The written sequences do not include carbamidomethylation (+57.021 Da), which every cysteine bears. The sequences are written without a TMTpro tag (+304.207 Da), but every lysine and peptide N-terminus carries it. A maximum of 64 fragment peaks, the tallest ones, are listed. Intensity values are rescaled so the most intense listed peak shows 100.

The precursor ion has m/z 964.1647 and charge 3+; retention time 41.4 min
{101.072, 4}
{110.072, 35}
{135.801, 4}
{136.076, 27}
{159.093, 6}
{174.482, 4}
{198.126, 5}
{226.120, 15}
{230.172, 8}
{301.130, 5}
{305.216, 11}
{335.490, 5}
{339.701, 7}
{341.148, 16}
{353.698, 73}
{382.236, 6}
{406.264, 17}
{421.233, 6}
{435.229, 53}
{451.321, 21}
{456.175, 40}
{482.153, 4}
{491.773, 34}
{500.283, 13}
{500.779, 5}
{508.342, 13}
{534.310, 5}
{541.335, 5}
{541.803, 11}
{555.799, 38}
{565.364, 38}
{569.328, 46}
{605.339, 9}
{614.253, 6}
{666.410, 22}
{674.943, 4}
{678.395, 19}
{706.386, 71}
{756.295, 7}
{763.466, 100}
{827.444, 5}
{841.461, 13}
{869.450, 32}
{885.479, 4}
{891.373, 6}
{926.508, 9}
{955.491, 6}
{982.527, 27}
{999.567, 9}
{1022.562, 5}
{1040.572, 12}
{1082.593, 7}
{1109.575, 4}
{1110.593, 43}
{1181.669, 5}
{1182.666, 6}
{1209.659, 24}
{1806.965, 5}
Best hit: TYHYLQVPQDDWGGYPTGGK
Chance of being right: 99%
Molecular formula: C121[13C]14H194N28[15N]4O38
Calculated monoisotopic mass: 2889.4583 Da
Mass error: +4.8 ppm
Cleavages seen: 13 of 19
Taxon: Mus musculus
Precursor neutral mass: 2889.472 Da
Fragment ions: 101.072 = Q immonium | 110.072 = H immonium | 136.076 = Y immonium | 159.093 = W immonium | 198.126 = internal PQ-CO | 226.120 = internal PQ | 301.130 = internal YH | 305.216 = whole tag | 341.148 = internal PQD | 353.698 = b3²⁺ | 382.236 = y5²⁺ | 406.264 = b1 | 435.229 = b4²⁺ | 451.321 = y1 | 456.175 = internal PQDD | 491.773 = b5²⁺ | 508.342 = y2 | 541.335 = a2 | 555.799 = b6²⁺ | 565.364 = y3 | 569.328 = b2 | 605.339 = b7²⁺ | 666.410 = y4 | 678.395 = a3 | 706.386 = b3 | 763.466 = y5 | 869.450 = b4 | 982.527 = b5 | 1022.562 = y8-H2O | 1040.572 = y8 | 1082.593 = a6 | 1110.593 = b6 | 1181.669 = a7 | 1182.666 = a7 M+1 | 1209.659 = b7

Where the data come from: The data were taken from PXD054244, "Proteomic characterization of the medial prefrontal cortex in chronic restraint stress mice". Organism: Mus musculus. Conditions of this sample: material: medial prefrontal cortex. The protein sample was treated with trypsin for digestion. The spectra were recorded on Orbitrap Fusion Lumos.